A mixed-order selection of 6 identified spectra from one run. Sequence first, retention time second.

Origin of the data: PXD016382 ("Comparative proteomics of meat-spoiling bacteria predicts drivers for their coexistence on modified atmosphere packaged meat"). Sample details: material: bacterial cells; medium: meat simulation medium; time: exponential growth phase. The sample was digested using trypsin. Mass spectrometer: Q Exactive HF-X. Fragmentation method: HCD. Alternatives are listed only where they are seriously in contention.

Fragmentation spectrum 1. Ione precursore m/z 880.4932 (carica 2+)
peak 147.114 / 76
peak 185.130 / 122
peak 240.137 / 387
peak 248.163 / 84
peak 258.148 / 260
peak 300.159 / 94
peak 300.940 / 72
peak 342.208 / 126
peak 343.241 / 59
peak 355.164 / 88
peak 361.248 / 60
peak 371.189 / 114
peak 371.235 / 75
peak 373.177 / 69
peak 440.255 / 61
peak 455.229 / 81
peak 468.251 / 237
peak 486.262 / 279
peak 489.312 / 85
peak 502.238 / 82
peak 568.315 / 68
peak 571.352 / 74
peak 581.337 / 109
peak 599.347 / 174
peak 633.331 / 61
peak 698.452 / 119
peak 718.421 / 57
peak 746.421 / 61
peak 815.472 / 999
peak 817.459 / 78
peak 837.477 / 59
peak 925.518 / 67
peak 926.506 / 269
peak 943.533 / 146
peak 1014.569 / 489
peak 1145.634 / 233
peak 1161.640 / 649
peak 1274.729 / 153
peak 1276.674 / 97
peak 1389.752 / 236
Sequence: GSLLDIFAQPTQQLTK
Certainty: confident
Peaks accounted for: 147.114 y1; 240.137 b3-H2O; 248.163 y2; 258.148 b3; 342.208 internal-LLD; 343.241 y3-H2O; 361.248 y3; 371.235 b4; 455.229 internal-QPTQ; 468.251 b5-H2O; 486.262 b5; 489.312 y4; 568.315 internal-PTQQL; 571.352 a6; 581.337 b6-H2O; 599.347 b6; 718.421 y6; 746.421 b7; 815.472 y7; 817.459 b8; 925.518 y8-H2O; 926.506 y8-NH3; 943.533 y8; 1014.569 y9; 1161.640 y10; 1274.729 y11; 1389.752 y12
Elution time: 62.0 minutes

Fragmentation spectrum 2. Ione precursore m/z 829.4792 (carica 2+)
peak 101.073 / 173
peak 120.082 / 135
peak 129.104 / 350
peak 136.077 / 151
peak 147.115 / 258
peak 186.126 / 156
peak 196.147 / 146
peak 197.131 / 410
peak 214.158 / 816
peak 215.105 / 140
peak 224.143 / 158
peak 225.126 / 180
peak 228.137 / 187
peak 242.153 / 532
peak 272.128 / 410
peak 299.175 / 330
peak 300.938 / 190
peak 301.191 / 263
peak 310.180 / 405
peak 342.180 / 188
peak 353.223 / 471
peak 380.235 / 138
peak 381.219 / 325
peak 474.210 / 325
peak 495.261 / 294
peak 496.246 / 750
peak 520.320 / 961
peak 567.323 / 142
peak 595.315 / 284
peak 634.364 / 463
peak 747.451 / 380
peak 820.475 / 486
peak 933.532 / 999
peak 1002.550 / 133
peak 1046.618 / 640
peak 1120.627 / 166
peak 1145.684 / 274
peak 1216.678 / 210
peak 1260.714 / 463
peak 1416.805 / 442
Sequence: QLGVDVIWLNPIYK
Certainty: confident
Peaks accounted for: 101.073 a1; 129.104 y1-H2O; 136.077 immonium Y; 147.115 y1; 214.158 a2; 215.105 internal-VD; 224.143 b2-H2O; 225.126 b2-NH3; 228.137 internal-LN; 242.153 b2; 272.128 internal-GVD; 299.175 b3; 310.180 y2; 380.235 b4-H2O; 381.219 b4-NH3; 495.261 b5-H2O; 496.246 b5-NH3; 520.320 y4; 595.315 b6-NH3; 634.364 y5; 747.451 y6; 820.475 parent-H2O 2+; 933.532 y7; 1046.618 y8; 1120.627 b10-H2O; 1145.684 y9; 1260.714 y10; 1416.805 y12
Elution time: 62.9 minutes

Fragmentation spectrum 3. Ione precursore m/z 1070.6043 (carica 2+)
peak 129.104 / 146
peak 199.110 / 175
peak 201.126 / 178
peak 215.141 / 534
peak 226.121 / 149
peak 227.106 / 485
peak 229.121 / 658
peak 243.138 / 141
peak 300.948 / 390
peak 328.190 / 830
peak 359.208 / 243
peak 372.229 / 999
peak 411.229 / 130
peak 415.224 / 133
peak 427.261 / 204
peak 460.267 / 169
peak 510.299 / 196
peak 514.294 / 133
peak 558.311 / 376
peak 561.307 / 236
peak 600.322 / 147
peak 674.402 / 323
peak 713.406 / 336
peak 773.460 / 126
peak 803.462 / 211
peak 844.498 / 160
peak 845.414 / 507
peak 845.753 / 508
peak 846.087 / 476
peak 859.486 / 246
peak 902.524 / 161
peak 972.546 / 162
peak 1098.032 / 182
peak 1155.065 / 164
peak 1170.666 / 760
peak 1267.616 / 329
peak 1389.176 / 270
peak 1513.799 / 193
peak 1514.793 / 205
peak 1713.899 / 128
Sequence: DLVVSLDDLPTISTLWPQK
Certainty: probable
Peaks accounted for: 129.104 y1-H2O; 201.126 a2; 229.121 b2; 328.190 b3; 372.229 y3; 415.224 internal-VSLD; 427.261 b4; 514.294 b5; 558.311 y4; 1170.666 y10; 1513.799 y13; 1514.793 y13 M+1
Probable second peptide in the scan: THTFLIPILNQLSQNEQYVQAVITTPSR [z=3] - 359.208 y3; 561.307 y5; 600.322 b5; 713.406 b6; 773.460 y7; 844.498 y8
Elution time: 69.1 minutes

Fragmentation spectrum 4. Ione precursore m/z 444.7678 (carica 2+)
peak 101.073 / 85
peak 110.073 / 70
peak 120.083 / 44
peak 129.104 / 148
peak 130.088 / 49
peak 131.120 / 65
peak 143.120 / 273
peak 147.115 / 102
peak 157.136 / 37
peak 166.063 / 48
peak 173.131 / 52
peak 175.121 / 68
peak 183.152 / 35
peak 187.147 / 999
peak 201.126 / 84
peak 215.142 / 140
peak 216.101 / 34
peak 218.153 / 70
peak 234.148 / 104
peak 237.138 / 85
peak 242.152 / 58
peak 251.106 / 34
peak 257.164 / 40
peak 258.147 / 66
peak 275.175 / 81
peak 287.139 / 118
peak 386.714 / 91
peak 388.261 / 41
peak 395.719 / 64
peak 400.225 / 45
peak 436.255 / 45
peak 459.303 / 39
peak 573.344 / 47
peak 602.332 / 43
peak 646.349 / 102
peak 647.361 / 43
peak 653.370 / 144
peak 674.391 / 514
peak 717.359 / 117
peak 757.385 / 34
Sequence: TITNALQK
Certainty: confident
Peaks accounted for: 101.073 immonium Q; 129.104 y1-H2O; 130.088 y1-NH3; 147.115 y1; 187.147 a2; 215.142 b2; 216.101 internal-TN; 242.152 internal-LQ; 257.164 y2-H2O; 258.147 y2-NH3; 275.175 y2; 287.139 internal-TNA; 388.261 y3; 400.225 internal-ITNA; 436.255 parent-NH3 2+; 459.303 y4; 573.344 y5; 674.391 y6
Elution time: 32.0 minutes

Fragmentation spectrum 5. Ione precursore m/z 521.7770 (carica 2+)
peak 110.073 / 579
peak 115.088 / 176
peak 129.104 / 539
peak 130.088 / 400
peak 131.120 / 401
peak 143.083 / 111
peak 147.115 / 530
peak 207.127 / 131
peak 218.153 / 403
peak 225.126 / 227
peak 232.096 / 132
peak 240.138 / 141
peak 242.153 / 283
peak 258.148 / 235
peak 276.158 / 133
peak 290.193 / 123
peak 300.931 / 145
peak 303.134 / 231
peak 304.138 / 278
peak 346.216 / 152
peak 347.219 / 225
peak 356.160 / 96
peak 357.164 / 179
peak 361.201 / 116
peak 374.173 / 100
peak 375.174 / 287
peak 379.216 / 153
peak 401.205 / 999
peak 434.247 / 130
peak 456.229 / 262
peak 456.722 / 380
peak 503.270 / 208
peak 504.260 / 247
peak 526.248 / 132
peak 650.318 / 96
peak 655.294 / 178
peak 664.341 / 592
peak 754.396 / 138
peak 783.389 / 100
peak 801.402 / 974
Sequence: LQHGMTVEK
Certainty: confident
Peaks accounted for: 110.073 immonium H; 129.104 y1-H2O; 130.088 y1-NH3; 147.115 y1; 225.126 b2-NH3; 242.153 b2; 258.148 y2-H2O; 276.158 y2; 361.201 b3-H2O; 379.216 b3; 401.205 y7 2+; 456.229 y8-H2O 2+; 456.722 y8-NH3 2+; 650.318 b6-H2O; 664.341 y6; 783.389 y7-H2O; 801.402 y7
Elution time: 24.9 minutes

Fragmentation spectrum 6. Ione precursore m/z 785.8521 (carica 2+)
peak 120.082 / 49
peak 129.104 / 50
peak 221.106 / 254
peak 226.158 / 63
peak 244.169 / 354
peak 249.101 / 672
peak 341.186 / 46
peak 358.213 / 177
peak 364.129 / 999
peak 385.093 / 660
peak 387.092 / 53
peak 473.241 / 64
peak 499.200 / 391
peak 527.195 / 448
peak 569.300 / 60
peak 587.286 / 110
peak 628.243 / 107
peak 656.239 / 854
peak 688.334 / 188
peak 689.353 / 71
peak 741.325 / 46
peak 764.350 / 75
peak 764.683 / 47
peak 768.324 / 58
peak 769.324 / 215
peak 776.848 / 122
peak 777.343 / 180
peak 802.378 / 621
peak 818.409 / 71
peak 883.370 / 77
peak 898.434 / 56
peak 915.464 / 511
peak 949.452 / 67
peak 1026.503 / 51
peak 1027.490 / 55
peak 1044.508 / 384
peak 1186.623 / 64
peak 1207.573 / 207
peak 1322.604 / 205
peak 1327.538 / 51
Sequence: [-17.0265]-QHDYEINTNDNPK
Certainty: confident
Peaks accounted for: 129.104 y1-H2O; 221.106 a2; 226.158 y2-H2O; 244.169 y2; 249.101 b2; 341.186 y3-NH3; 358.213 y3; 364.129 b3; 473.241 y4; 499.200 a4; 527.195 b4; 587.286 y5; 628.243 a5; 656.239 b5; 688.334 y6; 741.325 a6; 769.324 b6; 776.848 parent-H2O 2+; 777.343 parent-NH3 2+; 802.378 y7; 883.370 b7; 898.434 y8-NH3; 915.464 y8; 1026.503 y9-H2O; 1027.490 y9-NH3; 1044.508 y9; 1207.573 y10; 1322.604 y11; 1327.538 b11
Elution time: 33.3 minutes